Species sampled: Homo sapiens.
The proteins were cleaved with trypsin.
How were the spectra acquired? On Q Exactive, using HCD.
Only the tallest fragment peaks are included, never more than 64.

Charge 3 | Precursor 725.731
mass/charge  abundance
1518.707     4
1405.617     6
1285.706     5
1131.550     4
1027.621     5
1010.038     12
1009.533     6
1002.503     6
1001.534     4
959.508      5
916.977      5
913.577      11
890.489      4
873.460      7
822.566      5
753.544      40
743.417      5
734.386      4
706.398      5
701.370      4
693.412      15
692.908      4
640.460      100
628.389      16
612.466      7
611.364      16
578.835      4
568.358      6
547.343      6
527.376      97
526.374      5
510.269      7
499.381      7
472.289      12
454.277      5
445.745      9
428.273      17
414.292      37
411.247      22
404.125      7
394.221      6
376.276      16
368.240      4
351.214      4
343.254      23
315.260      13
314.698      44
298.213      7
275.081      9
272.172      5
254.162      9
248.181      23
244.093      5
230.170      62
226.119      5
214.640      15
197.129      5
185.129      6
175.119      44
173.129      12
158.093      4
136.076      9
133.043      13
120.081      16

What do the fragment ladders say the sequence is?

The precursor at m/z 725.731, charge 3+, has a neutral mass of 2174.171 Da.

y-ion ladder, read starting at the C-terminus, from H2O plus a proton (19.018):
y1 175.119: +156.101 = R
y3 428.273: +253.154 = possibly P + R
y5 628.389: +200.116 = possibly L/I + S, or T + V
y6 743.417: +115.028 = D
y7 890.489: +147.072 = F
Subtract the last y ion from the whole peptide (MH+): 1284.69 = a stretch that the mass alone does not identify

b-ion ladder, read starting at the N-terminus, from a single proton (1.007):
b1 343.254: +342.247 = L/I with the terminal +229.16
b2 414.292: +71.038 = A
b3 527.376: +113.084 = L/I
b4 640.460: +113.084 = L/I
b5 753.544: +113.084 = L/I
b6 913.577: +160.033 = C(+57.02)
b7 1027.621: +114.044 = N
b9 1285.706: +258.085 = maybe E + E

These singly charged ions give only part of the sequence: (+229.16)-LALLLC(+57.02)N<gap 258.085>FD<gap 200.116><gap 253.154>R. Leu and Ile weigh the same, so both are written L.

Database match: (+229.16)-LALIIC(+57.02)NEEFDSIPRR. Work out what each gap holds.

258.085: EE, 258.085 by calculation
200.116: SI, 200.116 by calculation
253.154: PR, 253.154 by calculation
Total: 2174.172 Da calculated, 2174.171 Da from the precursor.

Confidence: firm
Matched peaks: 640.460 = b4 | 527.376 = b3 | 230.170 = tag ion | 175.119 = y1 | 314.698 = y5++ | 753.544 = b5 | 414.292 = b2 | 343.254 = b1 | 411.247 = y3-NH3 | 428.273 = y3 | 628.389 = y5 | 120.081 = F immonium | 611.364 = y5-NH3 | 214.640 = y3++ | 133.043 = C(cam) immonium | 315.260 = a1 | 913.577 = b6 | 275.081 = internal-C(+57.02)N | 254.162 = internal-PR | 445.745 = y7++ | 404.125 = internal-C(+57.02)NE | 873.460 = y7-NH3 | 612.466 = a4 | 499.381 = a3 | 298.213 = internal-ALI | 510.269 = y8++ | 185.129 = internal-AL | 1002.503 = y8-NH3 | 1405.617 = y11-NH3 | 916.977 = y15++ | 244.093 = internal-NE | 1285.706 = b9 | 1027.621 = b7 | 454.277 = internal-SIPR | 743.417 = y6 | 1518.707 = y12-NH3 | 158.093 = y1-NH3 | 890.489 = y7 | 1131.550 = y9-NH3